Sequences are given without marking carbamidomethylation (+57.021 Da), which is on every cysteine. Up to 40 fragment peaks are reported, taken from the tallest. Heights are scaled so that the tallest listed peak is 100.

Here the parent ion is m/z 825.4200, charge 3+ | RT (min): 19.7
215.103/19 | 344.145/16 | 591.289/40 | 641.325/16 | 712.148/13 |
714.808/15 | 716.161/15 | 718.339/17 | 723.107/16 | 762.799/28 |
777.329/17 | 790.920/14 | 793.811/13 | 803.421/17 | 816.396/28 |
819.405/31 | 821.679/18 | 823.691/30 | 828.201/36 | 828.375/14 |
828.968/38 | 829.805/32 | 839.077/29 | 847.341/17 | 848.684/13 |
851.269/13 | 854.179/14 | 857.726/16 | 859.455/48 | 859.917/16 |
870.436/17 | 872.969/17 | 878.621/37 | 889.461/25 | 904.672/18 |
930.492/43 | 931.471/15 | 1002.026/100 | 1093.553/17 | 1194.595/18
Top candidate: VDEQPQHPLHVTYAGAAVDELGK
Conf.: 0.90
Modifications: none | Chemical formula: C109H168N30O36 | Monoisotopic mass: 2473.2238 Da | Share of listed intensity explained: 37% | Bond coverage: 9 of 22 | From protein: Phosphatidylethanolamine-binding protein 1 (PEBP1, P30086) | Protein positions: 17-39 | Taxon: Homo sapiens | Precursor neutral mass: 2473.238 Da
Peaks accounted for: b(2)+ 215.103 | b(3)+ 344.145 | b(10)++ 591.289 | parent-H2O+++ 819.405 | y(9)+ 859.455 | y(17)++ 889.461 | y(10)+ 930.492 | y(19)++ 1002.026 | y(11)+ 1093.553 | y(12)+ 1194.595

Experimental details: This one is from Homo sapiens. Experimental condition: run type: fraction series; strain: HEK293; material: cells; fraction: 10. MS/MS fragmentation: HCD.